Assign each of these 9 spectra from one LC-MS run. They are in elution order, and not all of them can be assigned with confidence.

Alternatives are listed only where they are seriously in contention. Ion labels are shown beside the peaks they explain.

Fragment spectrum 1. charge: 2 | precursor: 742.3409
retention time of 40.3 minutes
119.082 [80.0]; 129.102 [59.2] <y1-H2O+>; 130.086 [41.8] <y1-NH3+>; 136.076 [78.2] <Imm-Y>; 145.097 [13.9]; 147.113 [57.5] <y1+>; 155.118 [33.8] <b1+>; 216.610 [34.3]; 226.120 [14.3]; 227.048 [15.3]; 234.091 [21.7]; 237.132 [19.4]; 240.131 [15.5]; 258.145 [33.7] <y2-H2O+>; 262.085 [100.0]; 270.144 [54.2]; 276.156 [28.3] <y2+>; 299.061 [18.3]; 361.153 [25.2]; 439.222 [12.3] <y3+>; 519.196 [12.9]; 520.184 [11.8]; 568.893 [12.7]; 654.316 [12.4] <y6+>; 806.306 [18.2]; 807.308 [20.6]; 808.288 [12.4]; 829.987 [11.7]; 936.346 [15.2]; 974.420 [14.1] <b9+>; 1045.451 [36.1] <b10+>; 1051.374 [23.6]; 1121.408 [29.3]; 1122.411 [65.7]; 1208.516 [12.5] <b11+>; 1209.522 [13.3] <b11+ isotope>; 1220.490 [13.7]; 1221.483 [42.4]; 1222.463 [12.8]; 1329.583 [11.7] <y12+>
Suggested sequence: (+26.02)-KGVC(+57.02)EETSGAYEK (tentative)
Observed mass: 1482.667 Da

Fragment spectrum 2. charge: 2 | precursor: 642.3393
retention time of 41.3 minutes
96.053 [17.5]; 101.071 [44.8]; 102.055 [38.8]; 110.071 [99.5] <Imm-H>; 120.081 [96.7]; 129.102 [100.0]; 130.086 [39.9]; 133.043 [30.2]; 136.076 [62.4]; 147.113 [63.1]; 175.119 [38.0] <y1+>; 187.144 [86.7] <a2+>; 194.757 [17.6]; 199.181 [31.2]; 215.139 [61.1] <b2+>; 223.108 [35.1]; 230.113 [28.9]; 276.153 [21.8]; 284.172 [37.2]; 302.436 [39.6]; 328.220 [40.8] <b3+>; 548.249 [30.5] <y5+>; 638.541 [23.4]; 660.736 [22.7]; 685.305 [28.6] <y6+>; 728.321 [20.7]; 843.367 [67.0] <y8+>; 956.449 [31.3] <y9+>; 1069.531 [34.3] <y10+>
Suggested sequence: TILISAHGNS(+27.99)SR (tentative); TILISAHGNSS(+27.99)R (tentative)
Localization is not certain.
Source protein: Bisphosphoglycerate mutase (BPGM, P07738); Observed mass: 1282.664 Da

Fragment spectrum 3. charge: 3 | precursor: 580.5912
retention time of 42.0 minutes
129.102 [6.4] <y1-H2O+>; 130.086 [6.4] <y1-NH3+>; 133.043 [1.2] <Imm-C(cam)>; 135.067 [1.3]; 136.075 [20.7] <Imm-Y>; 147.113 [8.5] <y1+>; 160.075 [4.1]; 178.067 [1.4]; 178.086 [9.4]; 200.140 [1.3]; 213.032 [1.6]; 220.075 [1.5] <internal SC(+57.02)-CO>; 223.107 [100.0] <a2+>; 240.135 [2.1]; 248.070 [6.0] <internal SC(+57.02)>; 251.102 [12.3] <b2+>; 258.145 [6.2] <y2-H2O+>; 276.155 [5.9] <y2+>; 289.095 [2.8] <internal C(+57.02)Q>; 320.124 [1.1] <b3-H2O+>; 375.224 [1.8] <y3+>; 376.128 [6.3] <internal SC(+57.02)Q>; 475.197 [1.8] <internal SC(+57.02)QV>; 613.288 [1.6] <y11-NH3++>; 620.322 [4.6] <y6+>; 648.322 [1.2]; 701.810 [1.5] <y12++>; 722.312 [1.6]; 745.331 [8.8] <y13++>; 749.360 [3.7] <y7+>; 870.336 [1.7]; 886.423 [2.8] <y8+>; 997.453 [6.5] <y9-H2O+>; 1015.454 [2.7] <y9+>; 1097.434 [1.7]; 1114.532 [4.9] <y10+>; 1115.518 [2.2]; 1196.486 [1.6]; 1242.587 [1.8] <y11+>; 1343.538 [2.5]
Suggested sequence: SYSC(+57.02)QVT(+27.99)HEGSTVEK (fairly confident)
Molecular formula: C71H110N20O29S; Mass error: +2.8 ppm; Cleavages seen: 11 of 14; Observed mass: 1738.752 Da; Order taken from the database: S1-Y2, G10-T12

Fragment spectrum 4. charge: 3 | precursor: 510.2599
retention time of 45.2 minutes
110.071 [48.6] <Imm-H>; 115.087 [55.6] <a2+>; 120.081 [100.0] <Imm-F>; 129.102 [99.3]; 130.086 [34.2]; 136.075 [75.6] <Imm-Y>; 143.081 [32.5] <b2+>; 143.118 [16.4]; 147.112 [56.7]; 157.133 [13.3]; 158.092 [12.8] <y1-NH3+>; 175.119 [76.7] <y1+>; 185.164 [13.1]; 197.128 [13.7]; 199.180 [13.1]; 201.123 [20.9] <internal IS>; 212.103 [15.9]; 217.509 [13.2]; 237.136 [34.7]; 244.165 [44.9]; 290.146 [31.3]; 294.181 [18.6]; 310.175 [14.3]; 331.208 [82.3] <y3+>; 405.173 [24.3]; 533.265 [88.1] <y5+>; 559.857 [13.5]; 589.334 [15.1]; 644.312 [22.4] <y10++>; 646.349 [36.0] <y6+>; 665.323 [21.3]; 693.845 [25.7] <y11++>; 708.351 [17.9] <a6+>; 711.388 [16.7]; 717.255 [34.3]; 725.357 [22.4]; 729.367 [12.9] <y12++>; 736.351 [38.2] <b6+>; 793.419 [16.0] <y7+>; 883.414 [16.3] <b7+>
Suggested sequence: AAVYH(+57.02)HFISDGVR (doubtful); AAVYHH(+57.02)FISDGVR (doubtful)
Localization is not certain.
Observed mass: 1527.758 Da

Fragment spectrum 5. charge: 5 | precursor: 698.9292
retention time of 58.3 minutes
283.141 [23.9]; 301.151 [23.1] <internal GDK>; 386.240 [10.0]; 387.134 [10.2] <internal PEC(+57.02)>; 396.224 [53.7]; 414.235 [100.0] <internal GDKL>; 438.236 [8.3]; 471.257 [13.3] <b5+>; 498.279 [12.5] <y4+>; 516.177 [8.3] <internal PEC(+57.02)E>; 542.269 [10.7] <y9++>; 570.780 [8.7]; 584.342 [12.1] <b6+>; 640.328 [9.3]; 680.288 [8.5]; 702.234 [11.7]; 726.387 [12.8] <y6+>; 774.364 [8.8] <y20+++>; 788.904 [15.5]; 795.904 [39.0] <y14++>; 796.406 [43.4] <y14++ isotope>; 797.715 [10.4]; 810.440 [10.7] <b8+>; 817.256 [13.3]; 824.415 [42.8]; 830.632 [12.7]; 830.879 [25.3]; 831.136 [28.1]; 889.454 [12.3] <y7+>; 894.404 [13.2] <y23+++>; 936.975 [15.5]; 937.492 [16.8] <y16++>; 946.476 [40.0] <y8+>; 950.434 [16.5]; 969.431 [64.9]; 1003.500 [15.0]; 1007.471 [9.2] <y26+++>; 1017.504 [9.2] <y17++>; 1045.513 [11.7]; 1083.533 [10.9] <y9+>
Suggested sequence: AVGDKLPEC(+57.02)EADDGC(+57.02)PK(+58.01)PPEIAHGYVEHSVR (tentative)
Observed mass: 3489.610 Da

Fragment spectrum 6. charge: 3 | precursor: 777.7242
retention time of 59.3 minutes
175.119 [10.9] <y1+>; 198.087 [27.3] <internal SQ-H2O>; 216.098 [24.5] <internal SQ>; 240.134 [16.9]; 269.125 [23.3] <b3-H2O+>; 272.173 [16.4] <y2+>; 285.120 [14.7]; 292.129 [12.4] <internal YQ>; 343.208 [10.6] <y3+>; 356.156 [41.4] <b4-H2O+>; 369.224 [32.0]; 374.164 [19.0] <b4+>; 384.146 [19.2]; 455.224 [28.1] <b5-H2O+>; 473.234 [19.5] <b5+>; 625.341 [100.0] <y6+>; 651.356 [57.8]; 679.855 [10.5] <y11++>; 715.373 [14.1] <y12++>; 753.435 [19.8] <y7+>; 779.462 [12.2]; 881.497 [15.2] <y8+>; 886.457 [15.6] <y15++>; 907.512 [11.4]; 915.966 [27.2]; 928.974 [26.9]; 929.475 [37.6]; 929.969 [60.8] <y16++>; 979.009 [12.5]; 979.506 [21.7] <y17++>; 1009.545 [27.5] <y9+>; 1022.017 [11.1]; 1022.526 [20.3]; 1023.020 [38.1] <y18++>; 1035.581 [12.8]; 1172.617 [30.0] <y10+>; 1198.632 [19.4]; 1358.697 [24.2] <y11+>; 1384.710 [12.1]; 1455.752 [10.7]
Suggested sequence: ASQSVSS(+27.99)NLAWYQQKPGQAPR (leaning); ASQSVS(+27.99)SNLAWYQQKPGQAPR (doubtful)
Localization is not certain.
Observed mass: 2330.151 Da

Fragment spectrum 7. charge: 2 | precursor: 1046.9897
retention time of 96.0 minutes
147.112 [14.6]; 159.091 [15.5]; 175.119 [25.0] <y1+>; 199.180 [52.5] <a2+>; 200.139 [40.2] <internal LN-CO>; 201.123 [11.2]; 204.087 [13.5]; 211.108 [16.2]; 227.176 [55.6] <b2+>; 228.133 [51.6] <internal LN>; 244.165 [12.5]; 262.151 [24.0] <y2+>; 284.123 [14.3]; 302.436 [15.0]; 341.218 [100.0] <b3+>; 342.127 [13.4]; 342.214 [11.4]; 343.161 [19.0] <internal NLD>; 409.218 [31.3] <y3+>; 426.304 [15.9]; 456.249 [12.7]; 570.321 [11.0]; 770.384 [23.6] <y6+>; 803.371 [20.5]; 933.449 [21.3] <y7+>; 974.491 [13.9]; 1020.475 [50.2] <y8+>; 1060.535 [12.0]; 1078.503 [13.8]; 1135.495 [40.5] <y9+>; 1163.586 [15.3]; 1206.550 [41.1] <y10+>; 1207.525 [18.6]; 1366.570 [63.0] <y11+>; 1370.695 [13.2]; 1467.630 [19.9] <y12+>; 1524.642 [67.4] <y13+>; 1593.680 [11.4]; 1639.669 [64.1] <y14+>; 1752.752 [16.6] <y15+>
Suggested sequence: LLNLDGTC(+57.02)ADSYS(+27.99)FVFSR (fairly confident)
Molecular formula: C92H137N23O31S; Mass error: +3.7 ppm; Cleavages seen: 14 of 17; Source protein: Retinol-binding protein 4 (RBP4, P02753); Observed mass: 2091.965 Da; Order taken from the database: S13-V15

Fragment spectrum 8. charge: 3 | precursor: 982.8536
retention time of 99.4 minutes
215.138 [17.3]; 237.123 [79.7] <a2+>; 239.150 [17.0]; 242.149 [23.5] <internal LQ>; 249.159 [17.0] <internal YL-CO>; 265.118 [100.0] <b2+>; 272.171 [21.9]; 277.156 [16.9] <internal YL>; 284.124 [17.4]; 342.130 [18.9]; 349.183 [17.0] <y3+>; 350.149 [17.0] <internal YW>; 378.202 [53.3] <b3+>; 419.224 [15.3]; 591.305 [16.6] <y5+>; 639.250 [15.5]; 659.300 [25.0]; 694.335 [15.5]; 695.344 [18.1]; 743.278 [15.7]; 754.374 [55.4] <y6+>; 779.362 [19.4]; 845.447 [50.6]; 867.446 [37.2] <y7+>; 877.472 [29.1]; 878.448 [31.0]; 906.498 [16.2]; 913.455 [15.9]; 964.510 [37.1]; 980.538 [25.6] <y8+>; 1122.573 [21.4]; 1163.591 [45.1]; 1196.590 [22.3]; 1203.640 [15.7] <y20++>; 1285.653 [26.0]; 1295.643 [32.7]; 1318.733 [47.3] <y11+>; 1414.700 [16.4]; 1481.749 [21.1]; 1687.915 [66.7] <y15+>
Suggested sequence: TYLYWYLQKPGQSPQLLIYE(+14.02)VSSR (tentative)
Observed mass: 2945.539 Da

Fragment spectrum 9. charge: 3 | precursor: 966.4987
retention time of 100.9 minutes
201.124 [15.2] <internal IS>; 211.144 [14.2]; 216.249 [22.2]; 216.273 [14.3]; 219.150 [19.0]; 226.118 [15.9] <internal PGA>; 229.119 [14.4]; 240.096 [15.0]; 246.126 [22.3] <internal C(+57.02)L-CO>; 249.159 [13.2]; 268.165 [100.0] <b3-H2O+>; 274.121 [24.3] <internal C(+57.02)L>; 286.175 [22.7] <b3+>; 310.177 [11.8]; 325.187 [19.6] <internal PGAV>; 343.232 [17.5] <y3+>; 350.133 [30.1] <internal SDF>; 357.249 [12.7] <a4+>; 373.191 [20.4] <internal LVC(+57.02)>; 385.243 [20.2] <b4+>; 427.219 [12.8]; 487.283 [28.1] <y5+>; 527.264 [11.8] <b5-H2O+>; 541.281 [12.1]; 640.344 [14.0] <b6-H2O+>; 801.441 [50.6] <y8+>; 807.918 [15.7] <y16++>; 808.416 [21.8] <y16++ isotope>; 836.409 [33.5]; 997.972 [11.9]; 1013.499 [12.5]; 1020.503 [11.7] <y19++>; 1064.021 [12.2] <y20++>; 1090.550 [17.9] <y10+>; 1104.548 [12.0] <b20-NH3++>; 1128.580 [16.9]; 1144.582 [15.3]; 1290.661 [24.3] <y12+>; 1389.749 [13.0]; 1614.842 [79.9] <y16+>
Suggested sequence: ATLVC(+57.02)LISDFYPGAVTVAW(+31.99)KADGSPVK (tentative)
Observed mass: 2896.474 Da

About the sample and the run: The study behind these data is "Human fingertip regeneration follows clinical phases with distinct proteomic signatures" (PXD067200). Organism of origin: Homo sapiens. The sample: material: wound fluid; clinical group: fingertip amputation wound; treatment: silicone finger cap. The proteins had been digested by trypsin. Mass spectrometer used: Q Exactive HF.